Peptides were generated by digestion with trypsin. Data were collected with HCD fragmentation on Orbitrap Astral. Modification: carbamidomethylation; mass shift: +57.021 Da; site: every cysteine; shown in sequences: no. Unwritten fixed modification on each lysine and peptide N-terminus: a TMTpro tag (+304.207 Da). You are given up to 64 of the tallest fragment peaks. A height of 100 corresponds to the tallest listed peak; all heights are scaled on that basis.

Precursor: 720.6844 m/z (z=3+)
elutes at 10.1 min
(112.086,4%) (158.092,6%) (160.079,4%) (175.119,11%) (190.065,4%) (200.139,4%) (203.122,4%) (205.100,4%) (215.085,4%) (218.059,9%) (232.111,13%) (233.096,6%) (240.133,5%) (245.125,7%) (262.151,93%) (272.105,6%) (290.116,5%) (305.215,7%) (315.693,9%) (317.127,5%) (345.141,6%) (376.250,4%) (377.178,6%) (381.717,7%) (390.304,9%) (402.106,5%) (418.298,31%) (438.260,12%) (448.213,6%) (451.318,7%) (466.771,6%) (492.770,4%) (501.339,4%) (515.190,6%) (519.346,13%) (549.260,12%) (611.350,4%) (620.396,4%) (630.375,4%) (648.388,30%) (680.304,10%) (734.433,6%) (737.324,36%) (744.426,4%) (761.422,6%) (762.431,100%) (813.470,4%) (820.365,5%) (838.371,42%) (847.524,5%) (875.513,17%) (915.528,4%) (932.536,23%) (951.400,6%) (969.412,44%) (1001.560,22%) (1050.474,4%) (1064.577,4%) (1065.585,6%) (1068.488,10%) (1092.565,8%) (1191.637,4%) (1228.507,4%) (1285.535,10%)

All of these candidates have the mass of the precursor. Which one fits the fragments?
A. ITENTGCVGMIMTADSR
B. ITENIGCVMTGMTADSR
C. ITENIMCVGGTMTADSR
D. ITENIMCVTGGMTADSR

It's B: ITENIGCVMTGMTADSR. Ion matches (b and y): 10 for A, 20 for B, 13 for C and 13 for D.

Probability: 0.99
Identified fragments:
| m/z | ion |
|---|---|
| 112.09 | imm R-NH3 |
| 158.09 | y1-NH3 |
| 175.12 | y1 |
| 190.07 | internal GC-CO |
| 205.10 | internal MT-CO |
| 215.09 | internal MT-H2O |
| 218.06 | internal GC |
| 233.10 | internal MT |
| 245.13 | y2-NH3 |
| 262.15 | y2 |
| 272.11 | internal MTG-H2O |
| 290.12 | internal MTG |
| 305.22 | cleaved tag |
| 317.13 | internal GCV |
| 345.14 | internal TEN |
| 377.18 | y3 |
| 390.30 | a1 |
| 418.30 | b1 |
| 448.21 | y4 |
| 501.34 | b2-H2O |
| 519.35 | b2 |
| 549.26 | y5 |
| 620.40 | a3 |
| 630.38 | b3-H2O |
| 648.39 | b3 |
| 680.30 | y6 |
| 734.43 | a4 |
| 737.32 | y7 |
| 744.43 | b4-H2O |
| 762.43 | b4 |
| 820.37 | y8-H2O |
| 838.37 | y8 |
| 847.52 | a5 |
| 875.51 | b5 |
| 932.54 | b6 |
| 951.40 | y9-H2O |
| 969.41 | y9 |
| 1050.47 | y10-H2O |
| 1064.58 | a7 |
| 1068.49 | y10 |
| 1092.57 | b7 |
| 1191.64 | b8 |
| 1228.51 | y11 |
| 1285.54 | y12 |